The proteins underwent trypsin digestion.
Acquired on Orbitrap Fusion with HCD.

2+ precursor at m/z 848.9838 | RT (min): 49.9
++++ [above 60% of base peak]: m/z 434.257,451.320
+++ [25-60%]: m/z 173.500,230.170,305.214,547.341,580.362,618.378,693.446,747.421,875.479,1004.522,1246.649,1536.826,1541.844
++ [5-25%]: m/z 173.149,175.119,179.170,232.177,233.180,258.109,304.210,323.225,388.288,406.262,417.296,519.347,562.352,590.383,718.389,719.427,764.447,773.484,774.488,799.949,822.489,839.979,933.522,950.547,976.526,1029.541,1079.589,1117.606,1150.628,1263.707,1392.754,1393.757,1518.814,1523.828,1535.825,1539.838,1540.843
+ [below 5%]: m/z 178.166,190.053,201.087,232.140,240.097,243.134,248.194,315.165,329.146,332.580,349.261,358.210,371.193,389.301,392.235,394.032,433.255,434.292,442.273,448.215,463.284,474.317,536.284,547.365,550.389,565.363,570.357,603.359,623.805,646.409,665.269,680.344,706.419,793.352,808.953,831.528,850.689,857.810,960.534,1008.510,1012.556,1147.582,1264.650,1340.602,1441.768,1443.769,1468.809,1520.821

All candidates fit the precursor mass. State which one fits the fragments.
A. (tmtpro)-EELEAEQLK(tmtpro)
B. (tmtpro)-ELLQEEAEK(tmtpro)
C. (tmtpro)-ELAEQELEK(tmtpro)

Answer: C
For the b and y ions, the match counts are 4 for A, 8 for B and 16 for C.

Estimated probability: 0.99
Fragment matches: y1 at 451.320, y2 at 580.362, y3 at 693.446, y4 at 822.489, y5 at 950.547, y6 at 1079.589, y7 at 1150.628, y8 at 1263.707, b1 at 434.257, b2 at 547.341, b3 at 618.378, b4 at 747.421, b5 at 875.479, b6 at 1004.522, b7 at 1117.606, b8 at 1246.649, y1-NH3 at 434.292, y2-H2O at 562.352, y5-NH3 at 933.522, a1 at 406.262, a2 at 519.347, a3 at 590.383, a4 at 719.427, a6 at 976.526, parent-H2O^2+ at 839.979, AE internal at 201.087, EQ-H2O internal at 240.097, EL internal at 243.134, EQ internal at 258.109, AEQ internal at 329.146, QEL internal at 371.193, tag ion at 305.214